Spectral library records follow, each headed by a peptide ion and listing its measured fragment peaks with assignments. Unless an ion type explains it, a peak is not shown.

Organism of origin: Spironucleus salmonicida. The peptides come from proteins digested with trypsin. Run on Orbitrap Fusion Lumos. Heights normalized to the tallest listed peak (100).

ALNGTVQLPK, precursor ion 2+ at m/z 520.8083
129.102 <34> = y1-H2O
130.086 <20> = y1-NH3
157.133 <100> = a2
185.128 <36> = b2
244.164 <57> = y2
357.248 <22> = y3
485.308 <18> = y4
584.374 <30> = y5
742.441 <40> = y7
838.475 <20> = y8-H2O
839.461 <28> = y8-NH3
856.484 <70> = y8
Match probability: 0.99